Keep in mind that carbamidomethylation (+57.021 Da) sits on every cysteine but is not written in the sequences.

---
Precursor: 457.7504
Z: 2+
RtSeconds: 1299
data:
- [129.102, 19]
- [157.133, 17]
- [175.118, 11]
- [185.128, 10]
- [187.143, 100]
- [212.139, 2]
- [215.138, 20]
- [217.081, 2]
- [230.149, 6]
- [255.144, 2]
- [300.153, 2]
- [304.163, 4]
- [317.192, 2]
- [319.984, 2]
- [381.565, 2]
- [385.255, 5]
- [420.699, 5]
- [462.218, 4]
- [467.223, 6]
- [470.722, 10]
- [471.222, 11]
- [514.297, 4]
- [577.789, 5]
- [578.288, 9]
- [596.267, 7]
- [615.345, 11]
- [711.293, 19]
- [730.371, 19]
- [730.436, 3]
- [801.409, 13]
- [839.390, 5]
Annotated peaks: {"a2": 157.13, "y1": 175.12, "b2": 185.13, "y2-NH3": 255.14, "b3": 300.15, "y3": 385.26, "y4": 514.30, "y5": 615.35, "y6": 730.37, "y7": 801.41}
Suggested sequence: IADTEIPR
Conf.: firm, 99%
Modifications: none
Chemical formula: C39H67N11O14
Calculated mass: 913.4869 Da
Matched intensity: 28%
Backbone bonds with an ion: 6 of 7
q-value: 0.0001
Taxon: Mycolicibacterium smegmatis
Observed mass: 913.486 Da
Residues the ladder does not order: I6-P7

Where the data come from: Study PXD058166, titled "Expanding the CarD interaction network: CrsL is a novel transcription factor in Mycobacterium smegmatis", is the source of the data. The biological source of the sample is Mycolicibacterium smegmatis. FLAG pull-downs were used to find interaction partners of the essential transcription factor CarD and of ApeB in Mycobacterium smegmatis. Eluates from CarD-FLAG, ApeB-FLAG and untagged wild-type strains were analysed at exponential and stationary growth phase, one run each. Conditions of this sample: material: cells; genotype: ApeB-FLAG; treatment: anhydrotetracycline induction; dose: 10 ng/mL anhydrotetracycline; time: stationary phase (24 h); medium: Middlebrook 7H9 with 0.2% glycerol and 0.05% Tween 80; extract: anti-FLAG immunoprecipitation eluate. Digestion was done with trypsin. The spectra come from Orbitrap Fusion Lumos, and fragmentation was by HCD.